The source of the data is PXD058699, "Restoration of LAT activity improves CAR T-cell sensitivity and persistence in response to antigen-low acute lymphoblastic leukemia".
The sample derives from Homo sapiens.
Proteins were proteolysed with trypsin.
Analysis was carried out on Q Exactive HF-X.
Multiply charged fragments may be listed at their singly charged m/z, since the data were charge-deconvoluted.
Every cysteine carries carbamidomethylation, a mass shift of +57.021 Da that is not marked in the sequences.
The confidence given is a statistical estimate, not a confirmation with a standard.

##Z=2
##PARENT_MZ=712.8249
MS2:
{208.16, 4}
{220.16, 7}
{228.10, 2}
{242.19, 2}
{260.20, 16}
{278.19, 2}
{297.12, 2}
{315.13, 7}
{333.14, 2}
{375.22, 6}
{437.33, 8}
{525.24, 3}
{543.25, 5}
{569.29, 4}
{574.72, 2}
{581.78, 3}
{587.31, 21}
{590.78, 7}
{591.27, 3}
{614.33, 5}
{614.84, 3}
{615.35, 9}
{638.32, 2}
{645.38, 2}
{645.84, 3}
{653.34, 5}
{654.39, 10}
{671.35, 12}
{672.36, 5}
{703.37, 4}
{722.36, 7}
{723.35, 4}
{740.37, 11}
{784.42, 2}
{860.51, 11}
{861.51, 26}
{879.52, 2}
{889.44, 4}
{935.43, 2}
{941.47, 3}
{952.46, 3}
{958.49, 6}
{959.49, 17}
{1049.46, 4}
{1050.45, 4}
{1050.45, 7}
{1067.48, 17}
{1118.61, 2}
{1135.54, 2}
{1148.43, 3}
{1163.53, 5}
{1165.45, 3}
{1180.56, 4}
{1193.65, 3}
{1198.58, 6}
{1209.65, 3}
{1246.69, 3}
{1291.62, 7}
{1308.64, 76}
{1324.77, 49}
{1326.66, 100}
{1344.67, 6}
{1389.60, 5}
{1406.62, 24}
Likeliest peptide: QREEKS[+79.9663]PDDLK [0.99]
Modifications: phosphorylation on S6 | Chemical formula: C55H94N17O25P | Error: +0.6 ppm | Share of listed intensity explained: 21% | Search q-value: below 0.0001 | Source protein: M-phase phosphoprotein 8 (MPHOSPH8, Q99549) | Position in protein: 159-169 | Protein's organism: Homo sapiens | Order not fixed by the main ion series: Q1-E4, P7-D8, L10-K11
Fragment matches: 260.20 = y2 +LK; 375.22 = y3 +D; 587.31 = y5 +PD; 543.25 = b4; 671.35 = b5 +K; 1165.45 = b9; 242.19 = y2-H2O; 569.29 = y5-H2O; 784.42 = y7-H3PO4; 525.24 = b4-H2O; 653.34 = b5-H2O; 740.37 = b6-H3PO4; 952.46 = b8-H3PO4; 1067.48 = b9-H3PO4; 1148.43 = b9-NH3; 574.72 = b9-NH3++; 1180.56 = b10-H3PO4; 590.78 = b10-H3PO4++